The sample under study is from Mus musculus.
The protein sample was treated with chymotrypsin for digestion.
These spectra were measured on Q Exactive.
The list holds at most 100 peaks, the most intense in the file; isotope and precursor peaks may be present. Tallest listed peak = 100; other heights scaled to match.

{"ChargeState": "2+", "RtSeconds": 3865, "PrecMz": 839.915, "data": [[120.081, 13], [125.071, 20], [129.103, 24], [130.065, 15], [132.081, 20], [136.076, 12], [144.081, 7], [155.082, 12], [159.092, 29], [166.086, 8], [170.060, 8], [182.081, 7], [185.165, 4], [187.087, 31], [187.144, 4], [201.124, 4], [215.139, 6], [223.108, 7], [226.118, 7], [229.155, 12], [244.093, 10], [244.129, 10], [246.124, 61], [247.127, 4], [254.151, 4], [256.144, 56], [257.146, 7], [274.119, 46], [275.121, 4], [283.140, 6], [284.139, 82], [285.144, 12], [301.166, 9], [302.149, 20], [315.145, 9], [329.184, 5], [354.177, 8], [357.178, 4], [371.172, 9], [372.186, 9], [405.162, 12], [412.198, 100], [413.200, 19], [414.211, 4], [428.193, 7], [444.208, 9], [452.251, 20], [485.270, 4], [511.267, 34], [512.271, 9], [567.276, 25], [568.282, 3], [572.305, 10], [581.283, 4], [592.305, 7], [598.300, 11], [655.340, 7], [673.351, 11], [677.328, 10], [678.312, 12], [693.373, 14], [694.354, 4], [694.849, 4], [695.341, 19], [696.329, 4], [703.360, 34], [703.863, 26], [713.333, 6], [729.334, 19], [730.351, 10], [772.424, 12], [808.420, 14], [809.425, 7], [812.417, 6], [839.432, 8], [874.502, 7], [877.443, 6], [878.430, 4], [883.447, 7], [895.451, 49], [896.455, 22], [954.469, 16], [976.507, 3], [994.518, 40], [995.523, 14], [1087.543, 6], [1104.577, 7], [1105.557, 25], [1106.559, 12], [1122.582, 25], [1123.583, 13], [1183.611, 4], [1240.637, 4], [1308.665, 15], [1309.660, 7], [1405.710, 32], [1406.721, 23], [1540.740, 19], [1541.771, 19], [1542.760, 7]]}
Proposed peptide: SWPWQVSLQDKTGF, probability 0.99
Modified residues: none
Elemental formula: C79H111N19O22
Calculated monoisotopic mass: 1677.8151 Da
Explained intensity: 57%
Observed mass: 1677.815 Da
Peptide ends: one end was not made by the enzyme
Peak annotations:
  120.081 immonium F
  159.092 immonium W
  166.086 y1
  223.108 y2
  246.124 a2
  247.127 a2 isotope
  274.119 b2
  275.121 b2 isotope
  329.184 internal SLQ
  357.178 internal LQD
  371.172 b3
  372.186 internal QDK
  412.198 internal PWQ
  413.200 internal PWQ isotope
  414.211 internal WQV
  444.208 internal SLQD
  452.251 y4
  485.270 internal LQDK
  511.267 internal PWQV
  512.271 internal PWQV isotope
  567.276 y5
  568.282 y5 isotope
  598.300 internal PWQVS
  677.328 y6-H2O
  678.312 y6-NH3
  694.354 y12-H2O 2+
  694.849 y12-NH3 2+
  695.341 y6
  703.360 y12 2+
  703.863 y12 2+ isotope
  808.420 y7
  809.425 y7 isotope
  877.443 y8-H2O
  878.430 y8-NH3
  895.451 y8
  896.455 y8 isotope
  976.507 y9-H2O
  994.518 y9
  995.523 y9 isotope
  1104.577 y10-H2O
  1105.557 y10-NH3
  1106.559 y10-NH3 isotope
  1122.582 y10
  1123.583 y10 isotope
  1308.665 y11
  1309.660 y11 isotope
  1405.710 y12
  1406.721 y12 isotope